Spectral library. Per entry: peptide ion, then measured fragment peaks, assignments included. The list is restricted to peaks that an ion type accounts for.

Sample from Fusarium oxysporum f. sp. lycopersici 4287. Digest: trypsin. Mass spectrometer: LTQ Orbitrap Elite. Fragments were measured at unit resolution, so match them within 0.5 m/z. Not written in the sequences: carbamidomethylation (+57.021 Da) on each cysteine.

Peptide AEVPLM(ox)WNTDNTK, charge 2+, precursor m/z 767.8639
129.14	33	y1-H2O
173.20	35	a2
183.20	30	b2-H2O
201.09	100	b2
362.20	19	y3
513.23	13	y8 2+
561.27	15	y5-NH3
578.30	17	y5
618.42	61	y10 2+
674.32	13	y6-H2O
692.33	34	y6
878.53	19	y7
1025.45	21	y8
1138.64	15	y9
Estimated confidence: confident, 99%

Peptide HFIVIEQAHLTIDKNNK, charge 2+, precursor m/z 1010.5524
257.10	57	a2
285.18	100	b2
375.08	37	y3
380.20	67	b3-H2O
398.28	65	b3
399.27	25	b3 isotope
497.34	32	b4
582.43	23	a5
610.53	28	b5
618.38	30	y5
739.50	25	b6
1082.69	19	y9
Estimated confidence: confident, 99%